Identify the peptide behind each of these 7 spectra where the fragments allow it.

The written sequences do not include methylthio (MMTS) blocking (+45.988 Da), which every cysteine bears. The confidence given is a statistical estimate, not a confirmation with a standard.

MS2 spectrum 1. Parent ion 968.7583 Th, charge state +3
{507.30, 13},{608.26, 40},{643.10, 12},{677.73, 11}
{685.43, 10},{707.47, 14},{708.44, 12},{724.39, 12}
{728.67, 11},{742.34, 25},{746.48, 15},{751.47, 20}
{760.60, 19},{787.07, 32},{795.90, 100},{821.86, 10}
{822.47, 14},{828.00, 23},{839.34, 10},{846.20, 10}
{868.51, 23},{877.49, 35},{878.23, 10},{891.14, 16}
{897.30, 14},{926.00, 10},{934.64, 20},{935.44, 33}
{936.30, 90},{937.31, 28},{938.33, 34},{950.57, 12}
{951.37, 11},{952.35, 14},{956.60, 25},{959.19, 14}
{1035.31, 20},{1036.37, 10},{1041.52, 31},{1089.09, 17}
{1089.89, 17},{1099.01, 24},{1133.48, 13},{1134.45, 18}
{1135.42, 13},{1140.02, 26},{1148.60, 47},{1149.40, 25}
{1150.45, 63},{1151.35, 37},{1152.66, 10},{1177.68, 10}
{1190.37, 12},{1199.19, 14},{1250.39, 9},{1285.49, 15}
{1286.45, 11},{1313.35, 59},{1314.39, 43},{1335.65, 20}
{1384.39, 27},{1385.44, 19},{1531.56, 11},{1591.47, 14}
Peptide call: VDPYHDPNPSYSFAYDVNDVTTGDSK selected as M+1
Estimated probability: 0.98
Mods: none | Species: Bemisia tabaci | Residues whose order the peaks leave open: V1-D2, P3-D6, P7-N8, P9-Y11, D16-V17, T22-D24, S25-K26
Annotated peaks:
{507.30, 13} y5,{608.26, 40} y6,{643.10, 12} b11^2,{677.73, 11} ?
{685.43, 10} ?,{707.47, 14} ?,{708.44, 12} ?,{724.39, 12} ?
{728.67, 11} ?,{742.34, 25} ?,{746.48, 15} ?,{751.47, 20} b13-H2O^2
{760.60, 19} ?,{787.07, 32} ?,{795.90, 100} b14^2,{821.86, 10} ?
{822.47, 14} ?,{828.00, 23} ?,{839.34, 10} ?,{846.20, 10} ?
{868.51, 23} b15-H2O^2,{877.49, 35} b15^2,{878.23, 10} ?,{891.14, 16} ?
{897.30, 14} y24^3,{926.00, 10} b16-H2O^2 or y17-H2O^2,{934.64, 20} ?,{935.44, 33} ?
{936.30, 90} y9,{937.31, 28} y9+i,{938.33, 34} b8,{950.57, 12} ?
{951.37, 11} ?,{952.35, 14} ?,{956.60, 25} ?,{959.19, 14} ?
{1035.31, 20} b9 or y10,{1036.37, 10} ?,{1041.52, 31} b18^2,{1089.09, 17} y20^2
{1089.89, 17} ?,{1099.01, 24} b19^2,{1133.48, 13} ?,{1134.45, 18} ?
{1135.42, 13} ?,{1140.02, 26} ?,{1148.60, 47} b20^2,{1149.40, 25} ?
{1150.45, 63} y11,{1151.35, 37} y11+i,{1152.66, 10} ?,{1177.68, 10} ?
{1190.37, 12} ?,{1199.19, 14} b21^2,{1250.39, 9} ?,{1285.49, 15} b11
{1286.45, 11} b11+i,{1313.35, 59} y12,{1314.39, 43} y12+i,{1335.65, 20} b24^2
{1384.39, 27} y13,{1385.44, 19} y13+i,{1531.56, 11} y14,{1591.47, 14} ?

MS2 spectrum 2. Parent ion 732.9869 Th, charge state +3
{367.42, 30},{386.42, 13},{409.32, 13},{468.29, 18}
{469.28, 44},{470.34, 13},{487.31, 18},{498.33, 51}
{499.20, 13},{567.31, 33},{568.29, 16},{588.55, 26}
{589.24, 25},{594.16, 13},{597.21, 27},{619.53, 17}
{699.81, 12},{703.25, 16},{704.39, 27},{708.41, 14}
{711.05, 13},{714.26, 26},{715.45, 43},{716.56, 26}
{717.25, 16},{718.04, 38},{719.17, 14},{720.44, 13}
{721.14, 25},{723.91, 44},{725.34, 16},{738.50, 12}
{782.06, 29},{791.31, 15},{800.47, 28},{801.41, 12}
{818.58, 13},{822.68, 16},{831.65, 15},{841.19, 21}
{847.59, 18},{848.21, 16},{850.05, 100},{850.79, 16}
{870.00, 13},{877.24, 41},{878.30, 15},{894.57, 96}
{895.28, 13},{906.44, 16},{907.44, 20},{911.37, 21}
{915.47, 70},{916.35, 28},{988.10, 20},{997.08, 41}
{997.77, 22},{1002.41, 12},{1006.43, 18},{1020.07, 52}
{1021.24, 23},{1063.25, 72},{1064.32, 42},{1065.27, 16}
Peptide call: ASSYPQSEGILGECMVMYGK selected as M+1
Estimated probability: 0.99
Mods: only the fixed ones | Species: Bemisia tabaci | Residues whose order the peaks leave open: A1-Y4, P5-Q6, E8-I10, C14-M15, G19-K20
Annotated peaks:
{367.42, 30} ?,{386.42, 13} ?,{409.32, 13} ?,{468.29, 18} ?
{469.28, 44} ?,{470.34, 13} ?,{487.31, 18} ?,{498.33, 51} y4
{499.20, 13} y4+i,{567.31, 33} b11^2,{568.29, 16} ?,{588.55, 26} y10^2
{589.24, 25} ?,{594.16, 13} ?,{597.21, 27} y5,{619.53, 17} ?
{699.81, 12} ?,{703.25, 16} b7-H2O,{704.39, 27} ?,{708.41, 14} ?
{711.05, 13} ?,{714.26, 26} ?,{715.45, 43} ?,{716.56, 26} ?
{717.25, 16} ?,{718.04, 38} ?,{719.17, 14} ?,{720.44, 13} ?
{721.14, 25} b7,{723.91, 44} ?,{725.34, 16} ?,{738.50, 12} y13^2
{782.06, 29} y14^2,{791.31, 15} ?,{800.47, 28} b15^2,{801.41, 12} ?
{818.58, 13} ?,{822.68, 16} ?,{831.65, 15} ?,{841.19, 21} ?
{847.59, 18} ?,{848.21, 16} ?,{850.05, 100} b16^2 or b8,{850.79, 16} ?
{870.00, 13} ?,{877.24, 41} y7,{878.30, 15} y7+i,{894.57, 96} y16^2
{895.28, 13} ?,{906.44, 16} ?,{907.44, 20} ?,{911.37, 21} ?
{915.47, 70} b17^2,{916.35, 28} ?,{988.10, 20} ?,{997.08, 41} b18^2
{997.77, 22} ?,{1002.41, 12} ?,{1006.43, 18} y8,{1020.07, 52} ?
{1021.24, 23} ?,{1063.25, 72} y9,{1064.32, 42} y9+i,{1065.27, 16} ?

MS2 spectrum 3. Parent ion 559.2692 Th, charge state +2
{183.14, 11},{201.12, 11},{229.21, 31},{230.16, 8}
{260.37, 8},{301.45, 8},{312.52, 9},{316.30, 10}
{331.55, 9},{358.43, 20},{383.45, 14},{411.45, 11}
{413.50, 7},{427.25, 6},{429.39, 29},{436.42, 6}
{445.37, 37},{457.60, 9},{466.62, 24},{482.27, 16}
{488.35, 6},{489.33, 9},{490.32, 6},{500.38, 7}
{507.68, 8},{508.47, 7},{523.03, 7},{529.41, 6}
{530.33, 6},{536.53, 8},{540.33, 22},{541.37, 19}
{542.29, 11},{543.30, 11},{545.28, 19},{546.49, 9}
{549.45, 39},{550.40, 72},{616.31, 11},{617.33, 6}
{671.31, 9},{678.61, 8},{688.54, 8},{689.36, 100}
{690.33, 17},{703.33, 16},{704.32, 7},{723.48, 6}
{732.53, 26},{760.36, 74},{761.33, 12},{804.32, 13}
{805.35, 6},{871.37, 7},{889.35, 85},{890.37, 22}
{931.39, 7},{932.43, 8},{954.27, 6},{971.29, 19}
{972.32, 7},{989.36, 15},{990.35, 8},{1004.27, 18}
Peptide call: LDEAEN[+0.9840]NALK
Estimated probability: 0.80
Close rivals: LDEAENN[+0.9840]ALK, 0.20
Species: Bemisia tabaci
Annotated peaks (top candidate):
{183.14, 11} ?,{201.12, 11} a2,{229.21, 31} b2,{230.16, 8} ?
{260.37, 8} y2,{301.45, 8} ?,{312.52, 9} ?,{316.30, 10} ?
{331.55, 9} ?,{358.43, 20} ?,{383.45, 14} ?,{411.45, 11} ?
{413.50, 7} ?,{427.25, 6} y4-H2O,{429.39, 29} b4,{436.42, 6} ?
{445.37, 37} y4,{457.60, 9} ?,{466.62, 24} ?,{482.27, 16} ?
{488.35, 6} ?,{489.33, 9} ?,{490.32, 6} ?,{500.38, 7} ?
{507.68, 8} ?,{508.47, 7} ?,{523.03, 7} ?,{529.41, 6} ?
{530.33, 6} ?,{536.53, 8} ?,{540.33, 22} b5-H2O,{541.37, 19} ?
{542.29, 11} ?,{543.30, 11} ?,{545.28, 19} ?,{546.49, 9} ?
{549.45, 39} ?,{550.40, 72} prec-H2O^2,{616.31, 11} ?,{617.33, 6} ?
{671.31, 9} y6-H2O,{678.61, 8} ?,{688.54, 8} ?,{689.36, 100} y6
{690.33, 17} y6+i,{703.33, 16} ?,{704.32, 7} ?,{723.48, 6} ?
{732.53, 26} ?,{760.36, 74} y7,{761.33, 12} y7+i,{804.32, 13} ?
{805.35, 6} ?,{871.37, 7} y8-H2O,{889.35, 85} y8,{890.37, 22} y8+i
{931.39, 7} ?,{932.43, 8} ?,{954.27, 6} b9-NH3,{971.29, 19} b9
{972.32, 7} b9+i,{989.36, 15} ?,{990.35, 8} ?,{1004.27, 18} y9

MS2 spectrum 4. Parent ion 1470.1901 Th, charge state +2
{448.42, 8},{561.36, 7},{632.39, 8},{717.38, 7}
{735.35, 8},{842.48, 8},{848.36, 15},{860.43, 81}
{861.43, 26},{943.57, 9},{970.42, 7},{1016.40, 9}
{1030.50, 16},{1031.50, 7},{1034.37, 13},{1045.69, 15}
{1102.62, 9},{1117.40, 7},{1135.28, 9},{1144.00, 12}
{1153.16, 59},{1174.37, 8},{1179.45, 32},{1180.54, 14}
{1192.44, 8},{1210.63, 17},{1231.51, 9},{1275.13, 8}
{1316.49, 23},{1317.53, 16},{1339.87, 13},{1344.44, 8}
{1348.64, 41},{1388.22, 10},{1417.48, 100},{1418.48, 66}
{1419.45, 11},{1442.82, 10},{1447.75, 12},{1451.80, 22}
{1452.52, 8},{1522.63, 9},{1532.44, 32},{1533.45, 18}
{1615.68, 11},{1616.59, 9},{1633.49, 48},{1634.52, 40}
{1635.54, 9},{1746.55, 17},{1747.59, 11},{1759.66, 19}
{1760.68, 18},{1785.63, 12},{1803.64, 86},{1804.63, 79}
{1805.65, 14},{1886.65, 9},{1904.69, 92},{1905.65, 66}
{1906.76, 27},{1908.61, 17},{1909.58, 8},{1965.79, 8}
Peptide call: IEFEDTLWTGLTDTHCGLPMALTAEK selected as M+1
Estimated probability: 0.99
Mods: only the fixed ones | Species: Bemisia tabaci | Residues whose order the peaks leave open: I1-E2, P19-M20, L22-K26
Annotated peaks:
{448.42, 8} ?,{561.36, 7} y5,{632.39, 8} y6,{717.38, 7} b6-H2O
{735.35, 8} b6,{842.48, 8} y8-H2O,{848.36, 15} b7,{860.43, 81} y8
{861.43, 26} y8+i,{943.57, 9} ?,{970.42, 7} ?,{1016.40, 9} b8-H2O
{1030.50, 16} y10,{1031.50, 7} y10+i,{1034.37, 13} b8,{1045.69, 15} y19^2
{1102.62, 9} y20^2,{1117.40, 7} b9-H2O,{1135.28, 9} b9,{1144.00, 12} y21-H2O^2
{1153.16, 59} y21^2,{1174.37, 8} b10-H2O,{1179.45, 32} y11,{1180.54, 14} y11+i
{1192.44, 8} b10,{1210.63, 17} y22^2,{1231.51, 9} ?,{1275.13, 8} y23^2
{1316.49, 23} y12,{1317.53, 16} y12+i,{1339.87, 13} ?,{1344.44, 8} ?
{1348.64, 41} y24^2,{1388.22, 10} ?,{1417.48, 100} y13,{1418.48, 66} y13+i
{1419.45, 11} ?,{1442.82, 10} ?,{1447.75, 12} ?,{1451.80, 22} ?
{1452.52, 8} ?,{1522.63, 9} ?,{1532.44, 32} y14,{1533.45, 18} y14+i
{1615.68, 11} y15-H2O,{1616.59, 9} y15-H2O+i,{1633.49, 48} y15,{1634.52, 40} y15+i
{1635.54, 9} ?,{1746.55, 17} y16,{1747.59, 11} y16+i,{1759.66, 19} b15
{1760.68, 18} b15+i,{1785.63, 12} y17-H2O,{1803.64, 86} y17,{1804.63, 79} y17+i
{1805.65, 14} ?,{1886.65, 9} y18-H2O,{1904.69, 92} y18,{1905.65, 66} y18+i
{1906.76, 27} ?,{1908.61, 17} b16,{1909.58, 8} b16+i,{1965.79, 8} b17

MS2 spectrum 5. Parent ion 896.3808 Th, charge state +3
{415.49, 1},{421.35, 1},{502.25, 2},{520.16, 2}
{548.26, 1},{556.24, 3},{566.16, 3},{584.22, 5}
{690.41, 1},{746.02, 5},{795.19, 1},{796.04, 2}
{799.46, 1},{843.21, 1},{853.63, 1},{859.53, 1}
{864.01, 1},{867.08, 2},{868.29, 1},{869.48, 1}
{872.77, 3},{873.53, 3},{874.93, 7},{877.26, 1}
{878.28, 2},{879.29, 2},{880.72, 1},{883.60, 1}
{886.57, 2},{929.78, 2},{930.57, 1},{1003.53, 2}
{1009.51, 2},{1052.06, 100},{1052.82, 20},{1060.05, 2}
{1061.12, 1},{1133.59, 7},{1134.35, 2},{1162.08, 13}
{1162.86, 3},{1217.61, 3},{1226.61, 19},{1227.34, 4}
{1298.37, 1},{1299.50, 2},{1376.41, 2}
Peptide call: SM[+15.9949]EGYPFNPCLTEAQYKEMEEK selected as M+1
Estimated probability: 0.90
Mods: oxidation on M2 | Residues whose order the peaks leave open: S1-M2, P9-K22
Annotated peaks:
{415.49, 1} ?,{421.35, 1} ?,{502.25, 2} ?,{520.16, 2} ?
{548.26, 1} ?,{556.24, 3} a5,{566.16, 3} b5-H2O,{584.22, 5} b5
{690.41, 1} ?,{746.02, 5} ?,{795.19, 1} ?,{796.04, 2} ?
{799.46, 1} ?,{843.21, 1} ?,{853.63, 1} ?,{859.53, 1} ?
{864.01, 1} ?,{867.08, 2} ?,{868.29, 1} ?,{869.48, 1} ?
{872.77, 3} y14^2,{873.53, 3} ?,{874.93, 7} ?,{877.26, 1} ?
{878.28, 2} ?,{879.29, 2} ?,{880.72, 1} ?,{883.60, 1} ?
{886.57, 2} ?,{929.78, 2} y15^2,{930.57, 1} ?,{1003.53, 2} y16^2
{1009.51, 2} ?,{1052.06, 100} y17^2,{1052.82, 20} ?,{1060.05, 2} ?
{1061.12, 1} ?,{1133.59, 7} y18^2,{1134.35, 2} ?,{1162.08, 13} y19^2
{1162.86, 3} ?,{1217.61, 3} y20-H2O^2,{1226.61, 19} y20^2,{1227.34, 4} ?
{1298.37, 1} ?,{1299.50, 2} ?,{1376.41, 2} ?

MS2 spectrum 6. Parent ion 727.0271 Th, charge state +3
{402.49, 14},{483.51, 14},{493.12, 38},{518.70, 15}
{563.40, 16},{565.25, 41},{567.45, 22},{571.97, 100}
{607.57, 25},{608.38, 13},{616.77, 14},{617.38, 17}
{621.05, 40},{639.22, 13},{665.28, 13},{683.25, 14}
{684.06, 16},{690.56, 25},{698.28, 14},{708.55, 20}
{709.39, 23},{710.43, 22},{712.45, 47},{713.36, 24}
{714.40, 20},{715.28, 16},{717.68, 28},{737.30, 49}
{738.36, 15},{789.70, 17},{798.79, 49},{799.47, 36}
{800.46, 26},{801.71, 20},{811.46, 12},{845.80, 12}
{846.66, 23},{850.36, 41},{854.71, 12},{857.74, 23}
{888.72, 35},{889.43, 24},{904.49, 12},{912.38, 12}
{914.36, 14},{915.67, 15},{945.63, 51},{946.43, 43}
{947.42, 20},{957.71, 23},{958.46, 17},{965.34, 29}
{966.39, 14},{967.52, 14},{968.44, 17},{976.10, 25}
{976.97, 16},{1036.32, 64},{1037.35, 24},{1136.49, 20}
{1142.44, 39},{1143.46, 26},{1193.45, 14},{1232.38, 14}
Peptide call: M[+15.9949]YQQGLIDAPVFSFYLNR selected as M+1
Estimated probability: 0.99
Mods: oxidation on M1 | Species: Bemisia tabaci | Residues whose order the peaks leave open: M1-L6, N17-R18
Annotated peaks:
{402.49, 14} ?,{483.51, 14} ?,{493.12, 38} ?,{518.70, 15} b9^2
{563.40, 16} ?,{565.25, 41} y4,{567.45, 22} b10^2,{571.97, 100} y9^2
{607.57, 25} y10^2,{608.38, 13} ?,{616.77, 14} b11^2,{617.38, 17} ?
{621.05, 40} ?,{639.22, 13} ?,{665.28, 13} y11^2,{683.25, 14} ?
{684.06, 16} ?,{690.56, 25} b12^2,{698.28, 14} ?,{708.55, 20} ?
{709.39, 23} ?,{710.43, 22} ?,{712.45, 47} y5,{713.36, 24} y5+i
{714.40, 20} ?,{715.28, 16} ?,{717.68, 28} ?,{737.30, 49} b6
{738.36, 15} b6+i,{789.70, 17} ?,{798.79, 49} ?,{799.47, 36} y6
{800.46, 26} ?,{801.71, 20} ?,{811.46, 12} ?,{845.80, 12} ?
{846.66, 23} ?,{850.36, 41} b7,{854.71, 12} ?,{857.74, 23} ?
{888.72, 35} b15^2,{889.43, 24} ?,{904.49, 12} ?,{912.38, 12} ?
{914.36, 14} ?,{915.67, 15} ?,{945.63, 51} b16^2,{946.43, 43} ?
{947.42, 20} ?,{957.71, 23} ?,{958.46, 17} ?,{965.34, 29} b8
{966.39, 14} b8+i,{967.52, 14} ?,{968.44, 17} ?,{976.10, 25} ?
{976.97, 16} ?,{1036.32, 64} b9,{1037.35, 24} b9+i,{1136.49, 20} ?
{1142.44, 39} y9,{1143.46, 26} y9+i,{1193.45, 14} ?,{1232.38, 14} b11

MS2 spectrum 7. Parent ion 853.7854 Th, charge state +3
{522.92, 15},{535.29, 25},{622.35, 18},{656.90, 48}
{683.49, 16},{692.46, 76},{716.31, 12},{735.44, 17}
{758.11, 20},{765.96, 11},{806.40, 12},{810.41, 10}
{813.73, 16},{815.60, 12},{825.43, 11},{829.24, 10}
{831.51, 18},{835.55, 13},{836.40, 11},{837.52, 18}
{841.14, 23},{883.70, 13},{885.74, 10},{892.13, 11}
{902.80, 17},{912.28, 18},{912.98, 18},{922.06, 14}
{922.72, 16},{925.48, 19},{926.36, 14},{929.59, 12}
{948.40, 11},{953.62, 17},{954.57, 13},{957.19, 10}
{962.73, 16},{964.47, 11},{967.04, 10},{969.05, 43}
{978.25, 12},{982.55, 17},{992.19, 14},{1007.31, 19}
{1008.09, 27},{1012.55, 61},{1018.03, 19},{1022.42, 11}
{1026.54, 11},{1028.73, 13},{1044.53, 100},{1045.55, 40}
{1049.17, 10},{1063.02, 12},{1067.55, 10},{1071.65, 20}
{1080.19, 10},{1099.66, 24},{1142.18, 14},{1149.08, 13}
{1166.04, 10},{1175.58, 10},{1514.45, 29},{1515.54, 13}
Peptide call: TAM[+15.9949]GGPNAPLTVDAAMPVLISFLQK selected as M+1
Estimated probability: 0.90
Mods: oxidation on M3 | Species: Bemisia tabaci | Residues whose order the peaks leave open: T1-G5, P6-A8, P9-A14, V18-L19, F22-K25
Annotated peaks:
{522.92, 15} y9^2,{535.29, 25} y4,{622.35, 18} y5,{656.90, 48} b14^2
{683.49, 16} b15-H2O^2,{692.46, 76} b15^2,{716.31, 12} b8,{735.44, 17} y6
{758.11, 20} b16^2 or y14-NH3^2,{765.96, 11} ?,{806.40, 12} b17^2,{810.41, 10} ?
{813.73, 16} ?,{815.60, 12} ?,{825.43, 11} ?,{829.24, 10} ?
{831.51, 18} y7-NH3,{835.55, 13} ?,{836.40, 11} ?,{837.52, 18} ?
{841.14, 23} ?,{883.70, 13} ?,{885.74, 10} ?,{892.13, 11} ?
{902.80, 17} ?,{912.28, 18} ?,{912.98, 18} ?,{922.06, 14} y17^2
{922.72, 16} ?,{925.48, 19} ?,{926.36, 14} ?,{929.59, 12} y8-H2O
{948.40, 11} ?,{953.62, 17} ?,{954.57, 13} ?,{957.19, 10} ?
{962.73, 16} ?,{964.47, 11} ?,{967.04, 10} ?,{969.05, 43} b20^2
{978.25, 12} ?,{982.55, 17} ?,{992.19, 14} ?,{1007.31, 19} ?
{1008.09, 27} ?,{1012.55, 61} b21^2,{1018.03, 19} ?,{1022.42, 11} ?
{1026.54, 11} ?,{1028.73, 13} ?,{1044.53, 100} y9,{1045.55, 40} y9+i
{1049.17, 10} ?,{1063.02, 12} y20^2,{1067.55, 10} ?,{1071.65, 20} ?
{1080.19, 10} ?,{1099.66, 24} ?,{1142.18, 14} ?,{1149.08, 13} ?
{1166.04, 10} ?,{1175.58, 10} y10,{1514.45, 29} ?,{1515.54, 13} ?

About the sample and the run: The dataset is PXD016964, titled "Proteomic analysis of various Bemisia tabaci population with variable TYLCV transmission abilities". Sampled organism(s): Bemisia tabaci. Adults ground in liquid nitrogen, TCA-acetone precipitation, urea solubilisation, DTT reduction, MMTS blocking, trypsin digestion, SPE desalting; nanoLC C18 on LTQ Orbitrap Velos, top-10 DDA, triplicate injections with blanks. The digestion used trypsin. Measured on LTQ Orbitrap Velos. Fragment m/z values are accurate only to about 0.5.